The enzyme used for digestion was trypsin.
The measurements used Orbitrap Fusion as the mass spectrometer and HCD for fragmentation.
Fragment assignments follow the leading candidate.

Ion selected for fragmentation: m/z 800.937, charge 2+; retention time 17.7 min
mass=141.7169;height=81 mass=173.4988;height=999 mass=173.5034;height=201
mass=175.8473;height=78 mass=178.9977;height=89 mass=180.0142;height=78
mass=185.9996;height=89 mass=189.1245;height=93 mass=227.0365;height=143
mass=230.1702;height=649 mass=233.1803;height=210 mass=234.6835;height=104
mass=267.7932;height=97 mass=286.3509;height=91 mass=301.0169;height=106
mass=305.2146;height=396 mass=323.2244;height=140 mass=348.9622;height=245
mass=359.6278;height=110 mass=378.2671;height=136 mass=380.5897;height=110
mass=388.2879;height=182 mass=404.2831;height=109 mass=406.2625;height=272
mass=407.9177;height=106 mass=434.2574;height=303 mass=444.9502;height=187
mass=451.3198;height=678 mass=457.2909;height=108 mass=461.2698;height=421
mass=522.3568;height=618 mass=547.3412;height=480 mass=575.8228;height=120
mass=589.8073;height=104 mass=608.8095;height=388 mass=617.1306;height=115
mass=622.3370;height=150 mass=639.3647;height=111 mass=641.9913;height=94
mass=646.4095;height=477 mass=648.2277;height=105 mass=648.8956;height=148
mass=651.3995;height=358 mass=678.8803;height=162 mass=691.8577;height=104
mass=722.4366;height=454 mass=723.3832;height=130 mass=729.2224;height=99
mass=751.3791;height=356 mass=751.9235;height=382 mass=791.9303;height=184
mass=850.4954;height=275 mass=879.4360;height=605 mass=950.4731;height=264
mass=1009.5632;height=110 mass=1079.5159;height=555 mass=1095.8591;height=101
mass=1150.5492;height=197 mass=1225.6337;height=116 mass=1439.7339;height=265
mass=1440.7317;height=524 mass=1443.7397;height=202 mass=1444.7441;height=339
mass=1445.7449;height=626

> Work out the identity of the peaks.
y1 451.3198, y2 522.3568, y3 651.3995, y4 722.4366, y5 850.4954, b1 406.2625, b3 622.3370, b4 751.3791, b5 879.4360, b6 950.4731, b7 1079.5159, b8 1150.5492, a1 378.2671, a4 723.3832, precursor-H2O 2+ 791.9303, cleaved tag 305.2146

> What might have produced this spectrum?
(+304.21)-TSEEQAEAK(+304.21), firm